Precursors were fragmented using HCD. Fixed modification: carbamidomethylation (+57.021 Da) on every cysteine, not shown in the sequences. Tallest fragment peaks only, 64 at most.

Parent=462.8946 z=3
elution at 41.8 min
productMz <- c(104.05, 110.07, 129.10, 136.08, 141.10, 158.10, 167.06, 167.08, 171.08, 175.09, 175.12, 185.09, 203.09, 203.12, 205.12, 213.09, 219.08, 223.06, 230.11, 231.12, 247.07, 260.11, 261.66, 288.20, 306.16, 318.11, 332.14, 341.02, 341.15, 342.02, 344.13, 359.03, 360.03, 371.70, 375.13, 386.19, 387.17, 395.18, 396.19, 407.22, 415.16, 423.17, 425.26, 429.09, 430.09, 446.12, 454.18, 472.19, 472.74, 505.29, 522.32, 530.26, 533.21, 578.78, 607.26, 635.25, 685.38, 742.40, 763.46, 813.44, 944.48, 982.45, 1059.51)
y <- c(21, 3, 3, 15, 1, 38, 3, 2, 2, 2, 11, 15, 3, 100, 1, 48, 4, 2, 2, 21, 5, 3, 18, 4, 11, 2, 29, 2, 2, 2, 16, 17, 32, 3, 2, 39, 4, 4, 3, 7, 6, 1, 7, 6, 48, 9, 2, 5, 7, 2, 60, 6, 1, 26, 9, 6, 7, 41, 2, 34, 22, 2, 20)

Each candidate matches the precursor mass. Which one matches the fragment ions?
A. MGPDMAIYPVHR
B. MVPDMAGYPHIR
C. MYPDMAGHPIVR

B
In terms of matched b and y ions, the counts are 1 for A, 16 for B and 1 for C.

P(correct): 0.99
Peaks accounted for:
m/z 104.05: imm M
m/z 110.07: imm H
m/z 136.08: imm Y
m/z 175.09: int MA-CO
m/z 175.12: y1
m/z 185.09: int PD-CO
m/z 203.09: int MA
m/z 203.12: a2
m/z 213.09: int PD
m/z 219.08: int DM-CO
m/z 231.12: b2
m/z 247.07: int DM
m/z 260.11: int MAG
m/z 261.66: y4++
m/z 288.20: y2
m/z 318.11: int DMA
m/z 344.13: int PDM
m/z 371.70: y6++
m/z 375.13: int DMAG
m/z 386.19: y10+++
m/z 407.22: y7++
m/z 415.16: int PDMA
m/z 423.17: int MAGY
m/z 425.26: y3
m/z 472.19: int PDMAG
m/z 472.74: y8++
m/z 505.29: y4-NH3
m/z 522.32: y4
m/z 530.26: y9++
m/z 578.78: y10++
m/z 635.25: int PDMAGY
m/z 685.38: y5
m/z 742.40: y6
m/z 813.44: y7
m/z 944.48: y8
m/z 1059.51: y9